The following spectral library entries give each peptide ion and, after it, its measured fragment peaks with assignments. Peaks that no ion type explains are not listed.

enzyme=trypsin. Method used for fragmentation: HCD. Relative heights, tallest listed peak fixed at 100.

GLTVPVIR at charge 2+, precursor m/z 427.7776
143.118(53) [a2+],
169.134(3) [int. VP-CO],
171.114(14) [b2+],
173.129(19) [int. TV-CO],
175.119(12) [y1+],
197.130(5) [int. VP],
201.123(12) [int. TV],
215.141(3) [int. LT],
242.667(14) [y4++],
254.150(29) [b3-H2O+],
271.177(5) [y2-NH3+],
272.160(13) [b3+],
353.220(4) [b4-H2O+],
387.276(3) [y3+],
467.299(7) [y4-NH3+],
484.326(100) [y4+],
583.390(14) [y5+],
684.443(33) [y6+]
Estimated confidence: 0.99

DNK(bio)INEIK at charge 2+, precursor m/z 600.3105
129.102(92) [y1-H2O+],
130.087(42) [y1-NH3+],
147.113(100) [y1+],
230.078(12) [b2+],
260.198(52) [y2+],
357.179(18) [int. INE],
389.241(11) [y3+],
485.773(10) [y6++],
503.282(50) [y4+],
566.240(15) [b3-H2O+],
567.227(12) [b3-NH3+],
584.249(44) [b3+],
616.369(40) [y5+],
697.340(12) [b4+],
940.427(10) [b6+],
970.545(18) [y6+]
Estimated confidence: 0.90

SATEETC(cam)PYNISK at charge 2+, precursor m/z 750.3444
159.077(24) [b2+],
203.104(30) [int. TE-CO],
213.089(13) [int. TE-H2O],
231.098(30) [int. TE],
234.146(52) [y2+],
242.114(29) [b3-H2O+],
260.126(18) [b3+],
342.128(13) [int. TEE-H2O],
347.225(13) [y3+],
360.140(16) [int. TEE],
371.158(23) [b4-H2O+],
375.170(23) [int. PYN],
461.273(29) [y4+],
721.390(100) [y6+],
881.423(45) [y7+],
982.467(57) [y8+],
1093.488(13) [y9-H2O+],
1111.507(47) [y9+],
1240.548(23) [y10+],
1341.614(13) [y11+]
Estimated confidence: 0.90

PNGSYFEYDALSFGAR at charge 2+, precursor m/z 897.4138
172.072(7) [int. NG],
175.120(15) [y1+],
184.108(17) [a2+],
212.104(52) [b2+],
251.114(7) [b3-H2O+],
269.124(32) [b3+],
303.179(12) [y3+],
338.147(18) [b4-H2O+],
339.132(10) [b4-NH3+],
356.158(25) [b4+],
450.249(8) [y4+],
491.226(13) [a5+],
501.211(11) [b5-H2O+],
502.198(8) [b5-NH3+],
519.221(9) [b5+],
537.280(24) [y5+],
650.369(13) [y6+],
721.402(54) [y7+],
836.430(41) [y8+],
888.408(8) [parent-H2O++],
999.493(69) [y9+],
1110.524(10) [y10-H2O+],
1128.533(85) [y10+],
1275.603(100) [y11+],
1438.672(48) [y12+],
1525.706(18) [y13+],
1582.724(53) [y14+],
1696.772(22) [y15+]
Estimated confidence: 0.99

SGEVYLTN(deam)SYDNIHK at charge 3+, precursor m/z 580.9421
266.161(22) [y2-H2O+],
274.105(100) [b3+],
284.173(38) [y2+],
496.229(17) [y8++],
546.754(21) [y9++],
626.332(27) [y5+],
789.398(30) [y6+],
876.423(26) [y7+],
991.452(60) [y8+],
1092.492(55) [y9+]
Estimated confidence: 0.99